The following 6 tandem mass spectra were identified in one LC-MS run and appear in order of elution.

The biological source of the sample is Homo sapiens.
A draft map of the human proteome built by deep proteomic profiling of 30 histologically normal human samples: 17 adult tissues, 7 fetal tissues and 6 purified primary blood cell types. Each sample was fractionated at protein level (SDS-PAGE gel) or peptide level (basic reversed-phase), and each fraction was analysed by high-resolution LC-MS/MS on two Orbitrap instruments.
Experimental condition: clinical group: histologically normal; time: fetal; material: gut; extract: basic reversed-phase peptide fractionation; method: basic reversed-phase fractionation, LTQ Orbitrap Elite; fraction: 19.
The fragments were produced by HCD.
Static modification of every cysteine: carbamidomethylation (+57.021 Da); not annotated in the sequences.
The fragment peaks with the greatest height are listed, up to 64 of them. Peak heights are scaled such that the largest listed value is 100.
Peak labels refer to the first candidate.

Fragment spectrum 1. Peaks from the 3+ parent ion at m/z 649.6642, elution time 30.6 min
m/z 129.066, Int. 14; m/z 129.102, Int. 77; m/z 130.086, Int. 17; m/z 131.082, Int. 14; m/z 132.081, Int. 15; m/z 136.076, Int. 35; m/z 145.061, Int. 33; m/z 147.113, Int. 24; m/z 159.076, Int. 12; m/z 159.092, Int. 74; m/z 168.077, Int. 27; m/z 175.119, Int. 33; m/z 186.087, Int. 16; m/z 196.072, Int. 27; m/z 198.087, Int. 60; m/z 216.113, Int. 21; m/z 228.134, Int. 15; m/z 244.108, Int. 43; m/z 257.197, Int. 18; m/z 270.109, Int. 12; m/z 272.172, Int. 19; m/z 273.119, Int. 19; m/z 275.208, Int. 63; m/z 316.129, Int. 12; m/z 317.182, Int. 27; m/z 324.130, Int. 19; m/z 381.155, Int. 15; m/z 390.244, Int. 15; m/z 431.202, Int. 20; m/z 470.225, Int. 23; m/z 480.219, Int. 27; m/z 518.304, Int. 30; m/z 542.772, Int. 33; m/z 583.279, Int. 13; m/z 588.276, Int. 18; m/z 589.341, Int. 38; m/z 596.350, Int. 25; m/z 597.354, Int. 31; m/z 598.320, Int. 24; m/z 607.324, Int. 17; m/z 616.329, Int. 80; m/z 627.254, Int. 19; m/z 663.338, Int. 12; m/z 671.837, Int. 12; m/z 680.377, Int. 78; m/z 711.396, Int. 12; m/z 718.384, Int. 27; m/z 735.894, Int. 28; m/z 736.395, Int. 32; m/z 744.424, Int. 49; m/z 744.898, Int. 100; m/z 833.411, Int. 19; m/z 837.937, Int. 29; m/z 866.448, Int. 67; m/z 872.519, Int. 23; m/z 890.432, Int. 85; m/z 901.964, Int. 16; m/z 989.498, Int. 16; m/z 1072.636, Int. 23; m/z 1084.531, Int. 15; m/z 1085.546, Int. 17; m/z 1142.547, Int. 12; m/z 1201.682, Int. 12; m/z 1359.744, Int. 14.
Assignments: internal AG = 129.07 | y(1)-H2O+ = 129.10 | y(1)-NH3+ = 130.09 | internal SA-CO = 131.08 | b(2)+ = 145.06 | y(1)+ = 147.11 | internal SA = 159.08 | immonium W = 159.09 | b(3)-H2O+ = 198.09 | internal GW-CO = 216.11 | internal GW = 244.11 | y(2)-H2O+ = 257.20 | b(4)+ = 273.12 | y(2)+ = 275.21 | internal WE = 316.13 | internal KPED = 470.23 | y(5)-H2O+ = 598.32 | y(5)+ = 616.33 | b(7)-H2O+ = 627.25 | y(12)++ = 680.38 | y(13)-H2O++ = 735.89 | y(13)-H2O++ M+1 = 736.40 | y(6)+ = 744.42 | y(13)++ = 744.90 | y(14)++ = 837.94 | y(15)++ = 866.45 | y(7)+ = 872.52 | y(16)++ = 901.96 | y(9)+ = 1072.64 | y(10)+ = 1201.68 | y(12)+ = 1359.74
Candidates, best first: {"GSAGWEGTESLKKPEDKK": "99%"}
Explained intensity: 60%; Cleavages seen: 12 of 17; Measured neutral mass: 1945.971 Da

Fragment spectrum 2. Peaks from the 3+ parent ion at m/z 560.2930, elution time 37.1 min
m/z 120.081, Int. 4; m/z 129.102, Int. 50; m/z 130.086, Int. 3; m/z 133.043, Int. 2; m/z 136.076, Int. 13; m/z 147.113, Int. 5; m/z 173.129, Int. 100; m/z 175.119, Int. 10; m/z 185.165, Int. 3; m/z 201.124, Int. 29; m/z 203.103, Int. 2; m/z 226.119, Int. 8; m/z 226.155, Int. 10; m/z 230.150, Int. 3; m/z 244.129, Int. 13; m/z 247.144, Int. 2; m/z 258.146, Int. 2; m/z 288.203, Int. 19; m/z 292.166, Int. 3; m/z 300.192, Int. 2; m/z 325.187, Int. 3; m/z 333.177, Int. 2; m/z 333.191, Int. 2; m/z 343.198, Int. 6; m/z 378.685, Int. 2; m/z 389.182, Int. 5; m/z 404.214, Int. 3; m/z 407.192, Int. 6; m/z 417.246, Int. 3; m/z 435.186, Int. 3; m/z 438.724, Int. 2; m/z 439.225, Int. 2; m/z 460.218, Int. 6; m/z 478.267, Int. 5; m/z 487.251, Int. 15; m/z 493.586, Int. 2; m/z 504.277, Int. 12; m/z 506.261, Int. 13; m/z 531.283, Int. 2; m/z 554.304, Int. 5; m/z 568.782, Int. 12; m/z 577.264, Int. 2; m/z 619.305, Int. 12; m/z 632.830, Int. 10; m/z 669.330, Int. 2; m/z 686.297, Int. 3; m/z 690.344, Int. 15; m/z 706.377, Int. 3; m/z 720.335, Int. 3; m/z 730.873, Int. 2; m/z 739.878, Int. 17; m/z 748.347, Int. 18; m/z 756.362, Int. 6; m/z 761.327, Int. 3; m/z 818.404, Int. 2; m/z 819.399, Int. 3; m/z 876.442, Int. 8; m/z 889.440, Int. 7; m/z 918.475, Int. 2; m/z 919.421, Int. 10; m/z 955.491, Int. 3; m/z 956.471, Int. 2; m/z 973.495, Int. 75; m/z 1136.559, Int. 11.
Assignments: immonium Y = 136.08 | a(2)+ = 173.13 | y(1)+ = 175.12 | b(2)+ = 201.12 | internal PK = 226.16 | internal KE-CO = 230.15 | y(4)-NH3++ = 244.13 | internal KE = 258.15 | y(2)+ = 288.20 | internal KY = 292.17 | b(3)+ = 300.19 | internal VDK = 343.20 | internal DKY = 407.19 | y(3)+ = 417.25 | y(7)++ = 438.72 | y(7)++ M+1 = 439.23 | y(8)++ = 487.25 | y(12)+++ = 493.59 | y(4)+ = 504.28 | internal VDKY = 506.26 | y(13)+++ = 531.28 | y(9)++ = 568.78 | y(5)+ = 619.31 | y(10)++ = 632.83 | internal PKEDSE = 686.30 | y(11)++ = 690.34 | b(6)+ = 706.38 | y(12)-H2O++ = 730.87 | y(12)++ = 739.88 | y(6)+ = 748.35 | y(7)+ = 876.44 | y(8)-H2O+ = 955.49 | y(8)-NH3+ = 956.47 | y(8)+ = 973.50 | y(9)+ = 1136.56
Candidates, best first: {"SLVDKYPKEDSEIR": "99%"}
Explained intensity: 74%; Cleavages seen: 13 of 13; Measured neutral mass: 1677.857 Da

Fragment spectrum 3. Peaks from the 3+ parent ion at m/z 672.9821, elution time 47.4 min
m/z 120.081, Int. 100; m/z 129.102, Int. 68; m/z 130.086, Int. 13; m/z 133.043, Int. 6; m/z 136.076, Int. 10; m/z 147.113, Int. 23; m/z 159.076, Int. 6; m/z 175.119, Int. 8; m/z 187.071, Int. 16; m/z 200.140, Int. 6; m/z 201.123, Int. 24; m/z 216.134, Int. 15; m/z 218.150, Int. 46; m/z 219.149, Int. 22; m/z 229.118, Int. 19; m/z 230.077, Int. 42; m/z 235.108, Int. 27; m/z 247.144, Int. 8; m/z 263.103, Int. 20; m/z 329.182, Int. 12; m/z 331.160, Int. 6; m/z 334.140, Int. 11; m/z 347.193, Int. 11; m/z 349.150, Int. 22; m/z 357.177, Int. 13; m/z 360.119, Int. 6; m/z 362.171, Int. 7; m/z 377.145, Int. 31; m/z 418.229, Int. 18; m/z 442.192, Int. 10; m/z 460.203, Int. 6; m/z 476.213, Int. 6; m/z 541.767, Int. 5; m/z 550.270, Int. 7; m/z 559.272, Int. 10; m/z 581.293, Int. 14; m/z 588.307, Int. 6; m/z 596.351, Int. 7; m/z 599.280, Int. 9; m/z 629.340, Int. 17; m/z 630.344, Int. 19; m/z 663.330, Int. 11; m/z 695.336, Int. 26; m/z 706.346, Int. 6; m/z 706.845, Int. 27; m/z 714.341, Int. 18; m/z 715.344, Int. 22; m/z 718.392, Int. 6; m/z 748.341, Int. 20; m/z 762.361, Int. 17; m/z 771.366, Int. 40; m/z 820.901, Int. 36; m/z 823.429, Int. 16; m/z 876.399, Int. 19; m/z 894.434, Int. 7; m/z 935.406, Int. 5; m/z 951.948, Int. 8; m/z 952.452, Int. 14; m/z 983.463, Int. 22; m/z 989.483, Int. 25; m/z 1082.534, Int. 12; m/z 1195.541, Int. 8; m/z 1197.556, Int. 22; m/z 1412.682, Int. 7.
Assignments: immonium F = 120.08 | y(1)-H2O+ = 129.10 | y(1)-NH3+ = 130.09 | immonium C(cam) = 133.04 | immonium Y = 136.08 | y(1)+ = 147.11 | y(2)-H2O+ = 200.14 | y(2)-NH3+ = 201.12 | internal SK = 216.13 | y(2)+ = 218.15 | internal FV-CO = 219.15 | internal VE = 229.12 | b(2)+ = 230.08 | internal YA = 235.11 | internal FV = 247.14 | internal DF = 263.10 | y(3)-H2O+ = 329.18 | internal SKD = 331.16 | y(3)+ = 347.19 | a(3)+ = 349.15 | internal DFV = 362.17 | b(3)+ = 377.15 | y(4)+ = 418.23 | internal ESKD = 460.20 | b(4)+ = 476.21 | y(9)++ = 541.77 | y(5)+ = 581.29 | y(10)++ = 599.28 | y(11)++ = 663.33 | y(6)+ = 695.34 | y(12)++ = 706.85 | y(13)-H2O++ = 762.36 | y(13)++ = 771.37 | y(14)++ = 820.90 | y(7)+ = 823.43 | y(15)++ = 894.43 | b(8)+ = 935.41 | y(16)++ = 951.95 | y(16)++ M+1 = 952.45 | y(8)+ = 983.46 | y(9)+ = 1082.53 | y(10)+ = 1197.56 | y(12)+ = 1412.68
Candidates, best first: {"(carb)-ADFVESKDVCKNYAEAK": "99%"}
Explained intensity: 77%; Cleavages seen: 16 of 16; Measured neutral mass: 2015.924 Da

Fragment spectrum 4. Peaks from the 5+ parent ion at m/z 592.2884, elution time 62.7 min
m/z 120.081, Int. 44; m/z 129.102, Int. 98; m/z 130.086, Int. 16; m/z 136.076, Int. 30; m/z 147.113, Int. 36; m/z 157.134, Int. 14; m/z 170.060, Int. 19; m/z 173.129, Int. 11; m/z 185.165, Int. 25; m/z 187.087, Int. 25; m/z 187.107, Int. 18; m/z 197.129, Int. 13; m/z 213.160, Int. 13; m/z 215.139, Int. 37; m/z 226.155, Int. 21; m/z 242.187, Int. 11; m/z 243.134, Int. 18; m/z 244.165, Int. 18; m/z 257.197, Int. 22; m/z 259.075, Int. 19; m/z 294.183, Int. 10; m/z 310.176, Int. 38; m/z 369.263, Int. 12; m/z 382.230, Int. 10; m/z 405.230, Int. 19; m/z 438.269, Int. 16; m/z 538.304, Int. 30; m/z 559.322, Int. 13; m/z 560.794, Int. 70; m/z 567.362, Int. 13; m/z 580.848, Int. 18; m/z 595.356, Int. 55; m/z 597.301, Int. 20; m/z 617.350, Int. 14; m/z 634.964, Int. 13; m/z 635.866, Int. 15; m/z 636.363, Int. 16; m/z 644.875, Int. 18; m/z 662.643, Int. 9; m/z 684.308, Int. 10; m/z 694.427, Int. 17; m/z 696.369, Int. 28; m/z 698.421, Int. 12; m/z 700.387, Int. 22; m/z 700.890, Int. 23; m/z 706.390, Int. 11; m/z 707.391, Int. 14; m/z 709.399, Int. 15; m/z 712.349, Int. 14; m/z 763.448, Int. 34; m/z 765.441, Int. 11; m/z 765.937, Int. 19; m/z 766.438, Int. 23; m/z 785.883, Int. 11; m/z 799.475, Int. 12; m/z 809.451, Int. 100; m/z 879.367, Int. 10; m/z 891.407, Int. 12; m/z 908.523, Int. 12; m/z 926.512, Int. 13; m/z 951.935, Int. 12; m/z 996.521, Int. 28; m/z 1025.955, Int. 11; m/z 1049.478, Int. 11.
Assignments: immonium F = 120.08 | immonium Y = 136.08 | a(2)+ = 185.17 | b(2)+ = 213.16 | y(2)+ = 310.18 | b(3)+ = 369.26 | b(7)++ = 405.23 | y(3)+ = 438.27 | a(5)+ = 567.36 | b(5)+ = 595.36 | y(15)+++ = 634.96 | b(6)+ = 694.43 | y(5)+ = 698.42 | y(11)++ = 712.35 | y(12)++ = 785.88 | y(6)+ = 799.48 | b(7)+ = 809.45 | b(8)+ = 908.52 | y(15)++ = 951.94
Candidates, best first: {"LVRPEVDVM(ox)CTAFHDNEETFLKKY": "99%"}
Explained intensity: 33%; Cleavages seen: 13 of 23; Measured neutral mass: 2956.406 Da

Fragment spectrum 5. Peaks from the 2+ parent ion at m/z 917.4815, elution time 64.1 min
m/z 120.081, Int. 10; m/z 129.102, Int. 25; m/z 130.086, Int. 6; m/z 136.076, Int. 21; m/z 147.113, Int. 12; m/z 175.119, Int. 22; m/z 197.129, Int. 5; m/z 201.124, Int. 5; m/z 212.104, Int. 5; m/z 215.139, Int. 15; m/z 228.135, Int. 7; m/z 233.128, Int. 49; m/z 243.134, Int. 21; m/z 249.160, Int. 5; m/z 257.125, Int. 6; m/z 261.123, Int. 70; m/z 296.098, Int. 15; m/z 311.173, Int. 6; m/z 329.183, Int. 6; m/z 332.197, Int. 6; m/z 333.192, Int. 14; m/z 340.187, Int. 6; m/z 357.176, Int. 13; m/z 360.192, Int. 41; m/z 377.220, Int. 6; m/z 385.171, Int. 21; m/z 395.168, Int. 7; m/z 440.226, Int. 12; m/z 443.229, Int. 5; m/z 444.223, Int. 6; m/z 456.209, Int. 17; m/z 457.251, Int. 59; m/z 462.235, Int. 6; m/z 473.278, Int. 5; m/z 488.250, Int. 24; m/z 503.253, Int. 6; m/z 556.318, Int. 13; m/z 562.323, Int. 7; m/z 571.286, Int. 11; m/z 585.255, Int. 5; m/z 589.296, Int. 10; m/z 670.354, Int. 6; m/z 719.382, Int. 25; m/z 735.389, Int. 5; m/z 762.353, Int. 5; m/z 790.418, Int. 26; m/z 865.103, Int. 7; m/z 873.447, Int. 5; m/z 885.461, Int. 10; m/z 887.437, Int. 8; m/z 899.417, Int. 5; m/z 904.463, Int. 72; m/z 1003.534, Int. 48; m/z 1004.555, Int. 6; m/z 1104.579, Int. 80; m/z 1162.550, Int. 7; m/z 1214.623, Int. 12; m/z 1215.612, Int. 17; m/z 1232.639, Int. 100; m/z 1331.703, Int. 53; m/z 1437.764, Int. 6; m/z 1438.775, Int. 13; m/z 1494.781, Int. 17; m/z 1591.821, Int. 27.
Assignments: immonium Y = 136.08 | y(1)+ = 175.12 | internal VP = 197.13 | internal TV = 201.12 | internal PN = 212.10 | a(2)+ = 215.14 | internal VQ = 228.14 | internal PY-CO = 233.13 | b(2)+ = 243.13 | internal PY = 261.12 | internal VPN = 311.17 | internal VQT = 329.18 | b(3)+ = 340.19 | internal PYV = 360.19 | y(4)-NH3+ = 440.23 | y(8)-NH3++ = 444.22 | y(4)+ = 457.25 | internal PYVQ = 488.25 | b(4)+ = 503.25 | y(5)+ = 556.32 | internal PYVQT = 589.30 | y(6)+ = 719.38 | y(7)+ = 790.42 | y(8)-NH3+ = 887.44 | y(8)+ = 904.46 | y(9)+ = 1003.53 | y(10)+ = 1104.58 | y(11)-H2O+ = 1214.62 | y(11)-NH3+ = 1215.61 | y(11)+ = 1232.64 | y(12)+ = 1331.70 | y(13)+ = 1494.78 | y(14)+ = 1591.82
Candidates, best first: {"LEPYVQTVNAYVPNAR": "99%"}
Explained intensity: 76%; Cleavages seen: 12 of 15; Measured neutral mass: 1832.948 Da

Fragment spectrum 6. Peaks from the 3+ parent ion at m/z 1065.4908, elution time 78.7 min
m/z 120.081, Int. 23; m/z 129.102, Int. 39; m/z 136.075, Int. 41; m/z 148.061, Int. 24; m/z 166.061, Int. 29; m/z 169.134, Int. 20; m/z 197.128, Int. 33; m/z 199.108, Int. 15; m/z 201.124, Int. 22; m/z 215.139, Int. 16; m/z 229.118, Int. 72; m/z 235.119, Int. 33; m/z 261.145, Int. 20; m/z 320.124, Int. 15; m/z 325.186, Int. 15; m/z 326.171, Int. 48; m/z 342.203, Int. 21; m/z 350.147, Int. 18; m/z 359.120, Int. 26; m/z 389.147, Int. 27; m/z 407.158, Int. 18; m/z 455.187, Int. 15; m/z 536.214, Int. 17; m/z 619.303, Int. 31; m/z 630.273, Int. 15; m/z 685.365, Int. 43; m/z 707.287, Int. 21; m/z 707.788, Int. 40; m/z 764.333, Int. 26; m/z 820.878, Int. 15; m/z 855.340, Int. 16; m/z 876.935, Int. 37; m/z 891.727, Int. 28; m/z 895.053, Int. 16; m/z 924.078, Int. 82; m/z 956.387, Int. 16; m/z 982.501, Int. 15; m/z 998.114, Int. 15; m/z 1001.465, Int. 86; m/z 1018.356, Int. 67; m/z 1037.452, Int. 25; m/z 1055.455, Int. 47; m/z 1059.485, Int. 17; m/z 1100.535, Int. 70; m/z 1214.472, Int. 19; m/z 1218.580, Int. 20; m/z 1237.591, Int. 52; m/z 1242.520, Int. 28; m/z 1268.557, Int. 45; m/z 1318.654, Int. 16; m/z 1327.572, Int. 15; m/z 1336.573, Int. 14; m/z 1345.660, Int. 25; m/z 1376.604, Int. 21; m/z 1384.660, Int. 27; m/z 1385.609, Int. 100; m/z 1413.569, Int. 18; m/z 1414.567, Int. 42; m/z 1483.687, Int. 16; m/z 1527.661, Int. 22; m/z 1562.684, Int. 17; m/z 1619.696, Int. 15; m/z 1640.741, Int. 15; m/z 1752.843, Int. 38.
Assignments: immonium F = 120.08 | immonium Y = 136.08 | internal PV-CO = 169.13 | internal PV = 197.13 | a(2)+ = 201.12 | b(2)+ = 229.12 | internal PH = 235.12 | b(3)+ = 326.17 | internal PHD = 350.15 | y(10)++ = 619.30 | y(5)+ = 685.37 | y(15)++ = 876.94 | y(8)+ = 1001.47 | prec-H2O+++ = 1059.49 | y(9)+ = 1100.54 | y(10)+ = 1237.59 | y(21)++ = 1268.56 | b(11)+ = 1327.57 | y(23)-H2O++ = 1376.60 | y(11)+ = 1384.66 | y(23)++ = 1385.61 | y(25)++ = 1483.69
Candidates, best first: {"VEPVPHDETYCDPASLFHVSNDYSFIR": "90%"}
Explained intensity: 46%; Cleavages seen: 11 of 26; Measured neutral mass: 3193.451 Da